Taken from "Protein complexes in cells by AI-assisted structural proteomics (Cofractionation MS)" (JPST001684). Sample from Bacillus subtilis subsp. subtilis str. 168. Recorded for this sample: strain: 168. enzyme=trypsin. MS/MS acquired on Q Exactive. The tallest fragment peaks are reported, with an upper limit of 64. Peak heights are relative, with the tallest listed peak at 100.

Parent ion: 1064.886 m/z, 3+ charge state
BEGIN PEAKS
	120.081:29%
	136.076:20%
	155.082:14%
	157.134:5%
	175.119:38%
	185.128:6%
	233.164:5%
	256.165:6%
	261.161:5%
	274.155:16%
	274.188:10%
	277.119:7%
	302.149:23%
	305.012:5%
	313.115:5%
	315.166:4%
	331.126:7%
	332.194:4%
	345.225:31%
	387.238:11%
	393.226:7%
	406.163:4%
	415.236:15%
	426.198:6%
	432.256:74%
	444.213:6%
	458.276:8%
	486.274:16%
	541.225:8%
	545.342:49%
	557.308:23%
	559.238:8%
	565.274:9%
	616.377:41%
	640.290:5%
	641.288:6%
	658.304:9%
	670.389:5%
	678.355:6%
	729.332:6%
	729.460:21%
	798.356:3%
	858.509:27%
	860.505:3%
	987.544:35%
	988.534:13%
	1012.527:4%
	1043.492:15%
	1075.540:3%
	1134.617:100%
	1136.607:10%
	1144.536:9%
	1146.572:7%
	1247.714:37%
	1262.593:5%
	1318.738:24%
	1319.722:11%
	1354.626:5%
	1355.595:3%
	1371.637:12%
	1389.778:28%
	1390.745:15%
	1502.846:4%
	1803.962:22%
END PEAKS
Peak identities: y1 = 175.119, y2 = 274.188, y3 = 345.225, y4 = 432.256, y5 = 545.342, y6 = 616.377, y7 = 729.460, y8 = 858.509, y9 = 987.544, y10 = 1134.617, y11 = 1247.714, y12 = 1318.738, y13 = 1389.778, y14 = 1502.846, b3 = 331.126, b4 = 444.213, b5 = 559.238, b6 = 658.304, b7 = 729.332, b10 = 1043.492, b11 = 1144.536, y4-NH3 = 415.236, b3-H2O = 313.115, b4-H2O = 426.198, b5-H2O = 541.225, b6-H2O = 640.290, b6-NH3 = 641.288, b8-H2O = 798.356, b14-H2O = 1371.637, PG internal = 155.082, IA-CO internal = 157.134, IA internal = 185.128, FI-CO internal = 233.164, IAA internal = 256.165, FI internal = 261.161, FE internal = 277.119, PGF internal = 302.149, SNL internal = 315.166, FEE internal = 406.163, PGFIA internal = 486.274, PGFIAA internal = 557.308, F immonium = 120.081
Sequence: ESNLDVASNLTSSAPGFIAAIFEELALSAVR (firm)
Modifications: none
Chemical formula: C141H226N36O48
Bonds covered: 21 of 30
Protein match: Pyrroline-5-carboxylate reductase 3 (proG, Q00777)
Measured neutral mass: 3191.636 Da
Residues whose order the peaks leave open: E1-N3, S8-L10, S12-F17